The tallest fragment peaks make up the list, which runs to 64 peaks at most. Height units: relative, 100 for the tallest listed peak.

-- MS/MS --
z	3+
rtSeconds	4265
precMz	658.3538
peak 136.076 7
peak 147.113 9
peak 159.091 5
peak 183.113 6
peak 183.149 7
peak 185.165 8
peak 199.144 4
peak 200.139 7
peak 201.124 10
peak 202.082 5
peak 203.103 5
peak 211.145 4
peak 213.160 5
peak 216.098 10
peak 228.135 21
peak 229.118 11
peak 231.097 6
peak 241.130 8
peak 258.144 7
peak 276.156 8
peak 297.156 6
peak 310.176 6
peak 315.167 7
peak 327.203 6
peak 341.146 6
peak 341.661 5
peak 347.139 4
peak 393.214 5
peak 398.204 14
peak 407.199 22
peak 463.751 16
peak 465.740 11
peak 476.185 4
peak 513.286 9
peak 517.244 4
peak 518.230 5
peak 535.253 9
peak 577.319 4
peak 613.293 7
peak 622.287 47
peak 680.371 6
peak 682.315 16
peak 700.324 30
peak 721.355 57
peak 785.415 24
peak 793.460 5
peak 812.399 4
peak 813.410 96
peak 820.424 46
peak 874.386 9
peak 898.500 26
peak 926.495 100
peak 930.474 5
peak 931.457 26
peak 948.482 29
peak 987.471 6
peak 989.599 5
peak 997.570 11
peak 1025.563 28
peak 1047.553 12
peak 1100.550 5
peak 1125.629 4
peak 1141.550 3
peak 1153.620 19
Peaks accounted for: 147.11 y1, 276.16 y2, 407.20 y3, 535.25 y4, 622.29 y5, 721.36 y6, 820.42 y7, 948.48 y8, 1047.55 y9, 613.29 b5, 700.32 b6, 813.41 b7, 926.50 b8, 463.75 b8^2+, 1025.56 b9, 513.29 b9^2+, 1153.62 b10, 577.32 b10^2+, 258.14 y2-H2O, 517.24 y4-H2O, 518.23 y4-NH3, 930.47 y8-H2O, 931.46 y8-NH3, 465.74 y8-H2O^2+, 241.13 b2-NH3, 682.32 b6-H2O, 341.66 b6-H2O^2+, 398.20 b7-H2O^2+, 785.42 a7, 898.50 a8, 997.57 a9, 1125.63 a10, 183.11 int SL-H2O, 185.17 int LV-CO, 199.14 int VV, 200.14 int VQ-CO, 201.12 int SL, 213.16 int LV, 216.10 int SQ, 228.14 int VQ, 297.16 int VSQ-H2O, 315.17 int VSQ, 327.20 int VQV, 347.14 int SQM
Suggested sequence: TRPEESLLVQVVSQMEK, 0.99
Modified residues: none
Theoretical neutral mass: 1972.0299 Da
Precursor error: +4.9 ppm
Share of listed intensity explained: 87%
Backbone bonds with an ion: 12 of 16
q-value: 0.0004
Termini: one end was not made by the enzyme
Residues whose order the peaks leave open: T1-E5

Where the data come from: Enzyme used for proteolysis: trypsin. Fragmented by HCD.